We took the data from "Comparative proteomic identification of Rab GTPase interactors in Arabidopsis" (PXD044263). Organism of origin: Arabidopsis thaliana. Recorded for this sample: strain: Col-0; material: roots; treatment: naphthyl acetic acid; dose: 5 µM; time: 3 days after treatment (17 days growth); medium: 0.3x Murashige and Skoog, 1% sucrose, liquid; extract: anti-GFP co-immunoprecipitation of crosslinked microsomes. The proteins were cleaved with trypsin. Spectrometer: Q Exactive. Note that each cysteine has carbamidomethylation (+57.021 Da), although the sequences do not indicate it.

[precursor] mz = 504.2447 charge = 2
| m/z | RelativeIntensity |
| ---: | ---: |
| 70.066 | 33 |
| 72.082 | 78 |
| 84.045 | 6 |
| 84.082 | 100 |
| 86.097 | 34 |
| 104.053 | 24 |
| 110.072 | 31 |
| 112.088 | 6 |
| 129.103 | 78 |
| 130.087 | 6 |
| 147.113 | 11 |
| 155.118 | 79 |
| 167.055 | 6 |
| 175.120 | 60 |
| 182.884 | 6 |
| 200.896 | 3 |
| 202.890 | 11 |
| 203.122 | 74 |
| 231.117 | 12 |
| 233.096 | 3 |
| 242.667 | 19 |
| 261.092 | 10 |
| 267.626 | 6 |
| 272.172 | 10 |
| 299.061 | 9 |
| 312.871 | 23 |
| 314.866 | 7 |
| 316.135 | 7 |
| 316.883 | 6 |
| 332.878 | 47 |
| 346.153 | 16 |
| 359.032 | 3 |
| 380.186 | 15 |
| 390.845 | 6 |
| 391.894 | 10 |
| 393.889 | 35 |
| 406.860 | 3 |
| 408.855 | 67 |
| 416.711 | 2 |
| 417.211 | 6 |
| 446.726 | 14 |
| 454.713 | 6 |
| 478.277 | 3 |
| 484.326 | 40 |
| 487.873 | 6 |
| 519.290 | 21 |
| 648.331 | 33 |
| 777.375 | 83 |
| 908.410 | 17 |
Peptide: VMEETKDR (high)
Formula: C40H70N12O16S; Calculated monoisotopic mass: 1006.4753 Da; Error: -0.5 ppm; Explained intensity: 45%; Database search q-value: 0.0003
Peak labels: 72.082 is V immonium | 84.045 is E-H2O immonium | 84.082 is K-NH3 immonium | 104.053 is M immonium | 112.088 is R-NH3 immonium | 175.120 is y1+ | 203.122 is a2+ | 231.117 is b2+ | 380.186 is y6-H2O++ | 454.713 is y7++ | 519.290 is y4+ | 648.331 is y5+ | 777.375 is y6+ | 908.410 is y7+